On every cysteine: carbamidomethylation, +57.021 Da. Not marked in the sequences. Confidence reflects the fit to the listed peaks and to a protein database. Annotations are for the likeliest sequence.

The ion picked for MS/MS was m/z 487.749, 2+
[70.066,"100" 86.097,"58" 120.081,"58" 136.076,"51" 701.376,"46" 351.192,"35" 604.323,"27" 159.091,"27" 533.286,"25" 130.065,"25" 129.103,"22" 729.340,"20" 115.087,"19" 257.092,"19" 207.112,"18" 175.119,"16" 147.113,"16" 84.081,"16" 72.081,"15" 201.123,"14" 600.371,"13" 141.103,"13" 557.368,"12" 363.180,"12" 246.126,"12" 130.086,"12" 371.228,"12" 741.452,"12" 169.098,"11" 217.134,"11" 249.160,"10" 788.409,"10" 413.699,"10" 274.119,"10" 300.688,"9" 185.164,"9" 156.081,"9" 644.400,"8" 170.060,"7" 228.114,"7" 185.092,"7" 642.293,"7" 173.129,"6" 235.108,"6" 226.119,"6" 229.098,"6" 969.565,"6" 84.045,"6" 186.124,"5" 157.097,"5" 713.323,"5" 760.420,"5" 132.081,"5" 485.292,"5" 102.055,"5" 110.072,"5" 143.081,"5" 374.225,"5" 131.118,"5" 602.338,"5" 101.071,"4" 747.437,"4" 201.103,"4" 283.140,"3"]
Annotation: {"imm. P": 70.066, "imm. L/I": 86.097, "imm. W": 159.091, "y1+": 175.119, "int(PAG)": 226.119, "a2+": 246.126, "b2+": 274.119, "y7++": 351.192, "y3+": 363.180, "y5+": 533.286, "y6+": 604.323, "y7+": 701.376, "y8+": 788.409}
Rank 1: WSPAGIGMR
ID confidence: secure
Competing matches: nothing close
Formula: C43H67N13O11S; Calculated monoisotopic mass: 973.4804 Da; Share of listed intensity explained: 40%; Cleavages seen: 6 of 8; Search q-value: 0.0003; From protein: Neuropilin-2 (Nrp2, O35375); Precursor neutral mass: 973.483 Da

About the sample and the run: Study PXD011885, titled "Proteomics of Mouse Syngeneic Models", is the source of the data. Organism: Mus musculus. Sample details: strain: LLCsr; tumor type: lung cancer; extract: membrane-enriched fraction. For digestion, trypsin was used. Peptides were fragmented with HCD and the spectra were recorded on Q Exactive.